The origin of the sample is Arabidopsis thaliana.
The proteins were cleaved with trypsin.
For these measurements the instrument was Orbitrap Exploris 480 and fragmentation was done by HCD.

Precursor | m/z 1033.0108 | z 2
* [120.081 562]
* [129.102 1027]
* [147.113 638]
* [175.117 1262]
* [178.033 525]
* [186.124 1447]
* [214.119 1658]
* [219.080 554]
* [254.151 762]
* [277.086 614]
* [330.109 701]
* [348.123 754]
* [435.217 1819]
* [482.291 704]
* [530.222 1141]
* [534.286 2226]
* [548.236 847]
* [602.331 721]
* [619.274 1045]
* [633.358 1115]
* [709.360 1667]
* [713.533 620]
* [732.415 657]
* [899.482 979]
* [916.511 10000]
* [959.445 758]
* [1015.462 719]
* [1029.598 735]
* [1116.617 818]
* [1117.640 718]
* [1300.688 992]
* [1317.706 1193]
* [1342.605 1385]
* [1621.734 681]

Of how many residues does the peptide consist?
20 residues long.

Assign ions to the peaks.
y1 +K 147.113
y4 +NSS 435.217
y5 +V 534.286
y6 +V 633.358
y7 +V 732.415
y9 +PS 916.511
y10 +I 1029.598
y11 +S 1116.617
y13 +SN 1317.706
b5 548.236
b6 +A 619.274
y1-H2O 129.102
y9-NH3 899.482
y13-NH3 1300.688
b3-H2O 254.151
b5-H2O 530.222
int(VN-CO) 186.124
int(VN) 214.119
int(M[Oxidation]A) 219.080
int(EM[Oxidation]) 277.086
int(EM[Oxidation]A-H2O) 330.109
int(EM[Oxidation]A) 348.123

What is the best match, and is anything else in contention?
ASIEM[Oxidation]AESNSIPSVVVNSSK, 0.99

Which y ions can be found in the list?
y1, y4, y5, y6, y7, y9, y10, y11 and y13.

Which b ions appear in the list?
b5 and b6.

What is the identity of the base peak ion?
The peak at m/z 916.511 is assigned to y9, which represents the last 9 residues (PSVVVNSSK), charge 1+.

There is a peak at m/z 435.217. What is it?
At m/z 435.217: y4, corresponding to the last 4 residues (NSSK), charge 1+.